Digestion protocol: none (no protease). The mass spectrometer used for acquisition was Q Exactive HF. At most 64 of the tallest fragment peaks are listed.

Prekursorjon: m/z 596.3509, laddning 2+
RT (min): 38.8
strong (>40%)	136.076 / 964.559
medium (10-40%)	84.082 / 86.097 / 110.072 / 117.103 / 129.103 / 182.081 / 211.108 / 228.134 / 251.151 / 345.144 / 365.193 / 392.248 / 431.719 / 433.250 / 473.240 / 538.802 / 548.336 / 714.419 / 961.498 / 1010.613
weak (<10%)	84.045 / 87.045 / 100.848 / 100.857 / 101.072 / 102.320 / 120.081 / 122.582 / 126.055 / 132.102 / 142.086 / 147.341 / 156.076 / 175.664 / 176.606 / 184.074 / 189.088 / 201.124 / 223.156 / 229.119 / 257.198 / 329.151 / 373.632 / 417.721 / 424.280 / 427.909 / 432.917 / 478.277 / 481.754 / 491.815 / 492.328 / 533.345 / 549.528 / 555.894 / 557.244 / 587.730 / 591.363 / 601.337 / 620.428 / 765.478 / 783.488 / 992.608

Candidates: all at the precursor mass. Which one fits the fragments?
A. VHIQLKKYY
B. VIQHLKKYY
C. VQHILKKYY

C. Matched b and y ion counts: 9 for A, 9 for B and 12 for C.

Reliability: secure, 99%
Peaks accounted for:
m/z 84.05: imm Q-NH3
m/z 84.08: imm K-NH3
m/z 86.10: imm L/I
m/z 101.07: imm Q
m/z 110.07: imm H
m/z 136.08: imm Y
m/z 182.08: y1
m/z 211.11: b2-NH3
m/z 223.16: HI-CO internal
m/z 228.13: b2
m/z 251.15: HI internal
m/z 257.20: KK internal
m/z 345.14: y2
m/z 365.19: b3
m/z 424.28: b7^2+
m/z 473.24: y3
m/z 478.28: b4
m/z 492.33: HILK internal
m/z 533.35: LKKY internal
m/z 591.36: b5
m/z 601.34: y4
m/z 714.42: y5
m/z 964.56: y7
m/z 992.61: b8-H2O
m/z 1010.61: b8